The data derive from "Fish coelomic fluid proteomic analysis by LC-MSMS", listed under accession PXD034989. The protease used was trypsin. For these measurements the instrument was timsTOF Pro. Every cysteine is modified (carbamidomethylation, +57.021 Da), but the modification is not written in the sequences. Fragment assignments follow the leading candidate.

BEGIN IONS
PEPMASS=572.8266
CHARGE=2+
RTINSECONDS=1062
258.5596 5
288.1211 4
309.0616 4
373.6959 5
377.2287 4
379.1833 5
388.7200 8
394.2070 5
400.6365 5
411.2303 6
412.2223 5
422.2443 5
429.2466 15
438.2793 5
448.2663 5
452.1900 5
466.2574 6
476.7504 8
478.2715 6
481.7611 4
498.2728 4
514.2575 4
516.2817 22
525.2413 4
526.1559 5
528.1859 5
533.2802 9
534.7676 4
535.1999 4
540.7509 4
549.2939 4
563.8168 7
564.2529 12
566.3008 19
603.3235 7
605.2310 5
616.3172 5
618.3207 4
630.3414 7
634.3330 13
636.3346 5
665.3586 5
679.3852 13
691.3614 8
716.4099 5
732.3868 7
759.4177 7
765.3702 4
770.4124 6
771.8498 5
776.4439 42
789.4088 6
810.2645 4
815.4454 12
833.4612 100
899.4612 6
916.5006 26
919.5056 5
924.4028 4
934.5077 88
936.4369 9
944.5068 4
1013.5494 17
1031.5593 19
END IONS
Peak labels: 388.7200 = y7(2+), 411.2303 = y4-H2O, 412.2223 = y4-NH3, 429.2466 = y4, 466.2574 = b5, 516.2817 = y10(2+), 533.2802 = int(PIHQG), 563.8168 = p-H2O(2+), 566.3008 = y5, 603.3235 = int(PTGPIH), 679.3852 = y6, 716.4099 = b7, 759.4177 = y7-NH3, 776.4439 = y7, 833.4612 = y8, 916.5006 = y9-H2O, 934.5077 = y9, 1013.5494 = y10-H2O, 1031.5593 = y10
Sequence: LPTGPIHQGPK - 99%
Molecular formula: C52H85N15O14; Matched intensity: 62%; Cleavages seen: 7 of 10; Neutral mass: 1143.639 Da; Order taken from the database: Q8-K11